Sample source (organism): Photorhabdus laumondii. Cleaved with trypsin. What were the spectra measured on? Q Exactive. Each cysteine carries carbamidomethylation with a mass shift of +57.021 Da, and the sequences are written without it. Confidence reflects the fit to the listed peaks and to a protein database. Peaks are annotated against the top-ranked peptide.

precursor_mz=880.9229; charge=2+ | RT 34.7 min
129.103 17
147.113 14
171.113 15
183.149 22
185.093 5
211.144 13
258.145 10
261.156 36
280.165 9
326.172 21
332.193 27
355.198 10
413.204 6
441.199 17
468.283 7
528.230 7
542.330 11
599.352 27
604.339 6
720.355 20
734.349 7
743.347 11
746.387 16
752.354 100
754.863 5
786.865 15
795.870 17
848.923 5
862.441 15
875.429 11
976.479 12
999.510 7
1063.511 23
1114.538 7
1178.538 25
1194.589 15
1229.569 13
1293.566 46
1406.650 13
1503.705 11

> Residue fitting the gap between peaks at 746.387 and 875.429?
A residue mass of 129.043, that of glutamate (E), matches the observed gap of 129.042.

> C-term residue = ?
The residue is lysine (K).

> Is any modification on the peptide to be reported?
Yes, this peptide carries oxidation on M11.

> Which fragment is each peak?
147.113,y1
261.156,y2
332.193,y3
542.330,y5
599.352,y6
746.387,y7
875.429,y8
976.479,y9
1063.511,y10
1178.538,y11
1293.566,y12
1406.650,y13
1503.705,y14
752.354,y14²⁺
795.870,y15²⁺
171.113,b2
258.145,b3
355.198,b4
468.283,b5
129.103,y1-H2O
999.510,y10-CH4SO
1114.538,y11-CH4SO
1229.569,y12-CH4SO
720.355,y14-CH4SO²⁺
743.347,y14-H2O²⁺
786.865,y15-H2O²⁺
848.923,prec-CH4SO²⁺
183.149,int PL-CO
185.093,int SP
211.144,int PL
326.172,int PLD
413.204,int SPLD
441.199,int PLDD
528.230,int PLDDS

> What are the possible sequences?
IGSPLDDSTEM[Oxidation]GPLANK (prob. 99%)